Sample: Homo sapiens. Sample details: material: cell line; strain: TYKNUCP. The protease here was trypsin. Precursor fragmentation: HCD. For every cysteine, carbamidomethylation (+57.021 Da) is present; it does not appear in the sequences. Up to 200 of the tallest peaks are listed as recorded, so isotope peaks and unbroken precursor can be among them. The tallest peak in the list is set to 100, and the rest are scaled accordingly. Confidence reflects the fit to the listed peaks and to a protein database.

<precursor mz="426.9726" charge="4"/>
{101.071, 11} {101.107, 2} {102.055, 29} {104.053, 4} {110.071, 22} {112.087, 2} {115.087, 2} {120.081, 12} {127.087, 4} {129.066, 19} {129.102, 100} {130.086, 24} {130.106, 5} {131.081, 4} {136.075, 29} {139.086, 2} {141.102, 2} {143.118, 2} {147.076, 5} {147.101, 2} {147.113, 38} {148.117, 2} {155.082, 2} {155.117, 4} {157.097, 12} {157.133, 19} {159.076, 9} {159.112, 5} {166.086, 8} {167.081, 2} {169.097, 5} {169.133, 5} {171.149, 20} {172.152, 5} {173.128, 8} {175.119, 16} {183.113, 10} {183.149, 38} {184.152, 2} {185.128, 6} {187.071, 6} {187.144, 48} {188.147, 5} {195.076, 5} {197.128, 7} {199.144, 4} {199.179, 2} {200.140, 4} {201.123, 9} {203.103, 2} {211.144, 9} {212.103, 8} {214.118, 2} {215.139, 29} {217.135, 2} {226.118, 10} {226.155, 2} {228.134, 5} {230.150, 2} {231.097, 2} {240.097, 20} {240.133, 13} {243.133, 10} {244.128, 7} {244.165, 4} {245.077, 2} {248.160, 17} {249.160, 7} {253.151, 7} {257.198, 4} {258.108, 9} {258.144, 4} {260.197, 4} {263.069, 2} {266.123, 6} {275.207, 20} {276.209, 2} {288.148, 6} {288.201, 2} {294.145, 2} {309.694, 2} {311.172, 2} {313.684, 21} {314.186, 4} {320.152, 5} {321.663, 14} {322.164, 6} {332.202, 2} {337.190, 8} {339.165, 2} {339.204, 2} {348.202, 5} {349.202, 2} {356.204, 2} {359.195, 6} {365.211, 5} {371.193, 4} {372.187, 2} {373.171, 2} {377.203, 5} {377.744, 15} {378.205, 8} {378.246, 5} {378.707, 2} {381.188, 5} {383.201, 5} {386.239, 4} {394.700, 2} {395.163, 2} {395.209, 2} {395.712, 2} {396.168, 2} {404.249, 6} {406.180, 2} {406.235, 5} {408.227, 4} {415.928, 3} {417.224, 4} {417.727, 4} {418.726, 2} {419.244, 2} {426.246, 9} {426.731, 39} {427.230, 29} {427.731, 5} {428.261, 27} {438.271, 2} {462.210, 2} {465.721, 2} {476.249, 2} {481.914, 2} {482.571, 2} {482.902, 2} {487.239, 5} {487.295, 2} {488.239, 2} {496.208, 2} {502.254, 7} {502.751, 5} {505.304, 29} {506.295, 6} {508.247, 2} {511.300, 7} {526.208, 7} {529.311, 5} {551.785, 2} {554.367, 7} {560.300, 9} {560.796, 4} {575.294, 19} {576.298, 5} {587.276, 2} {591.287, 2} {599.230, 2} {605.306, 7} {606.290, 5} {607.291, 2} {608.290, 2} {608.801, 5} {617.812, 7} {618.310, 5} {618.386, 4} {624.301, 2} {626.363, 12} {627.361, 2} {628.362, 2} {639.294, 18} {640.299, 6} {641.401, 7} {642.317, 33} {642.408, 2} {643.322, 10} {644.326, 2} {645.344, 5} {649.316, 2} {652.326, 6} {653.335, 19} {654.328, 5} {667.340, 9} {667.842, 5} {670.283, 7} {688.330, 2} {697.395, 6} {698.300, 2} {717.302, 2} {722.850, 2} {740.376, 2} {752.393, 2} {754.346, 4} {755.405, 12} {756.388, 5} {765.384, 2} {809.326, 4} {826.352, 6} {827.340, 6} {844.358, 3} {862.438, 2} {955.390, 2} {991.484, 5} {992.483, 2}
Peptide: IEQVDKEDEITEKK via the M+1 peak
P(correct): 90%
Molecular formula: C72H122N18O29; Matched intensity: 27%; Precursor neutral mass: 1703.861 Da (M+1 peak); Order not fixed by the main ion series: I1-E2, D8-E9
Assigned peaks: 101.07 imm Q | 101.11 imm K | 102.06 imm E | 129.10 y1-H2O | 130.09 y1-NH3 | 130.11 y1-H2O+i | 147.11 y1 | 148.12 y1+i | 215.14 a2 | 243.13 b2 | 253.15 y4^2 | 257.20 y2-H2O | 275.21 y2 | 276.21 y2+i | 309.69 y5^2 | 365.21 y6-H2O^2 | 371.19 b3 | 386.24 y3-H2O | 404.25 y3 | 487.24 y8-H2O^2 | 487.30 y4-H2O | 505.30 y4 | 551.79 y9-NH3^2 | 560.30 y9^2 | 560.80 y9^2+i | 591.29 b10-H2O^2 | 608.80 y10-H2O^2 | 617.81 y10^2 | 618.31 y10^2+i | 618.39 y5 | 667.34 y11^2 | 667.84 y11^2+i | 722.85 y12-NH3^2 | 862.44 y7 | 991.48 y8 | 992.48 y8+i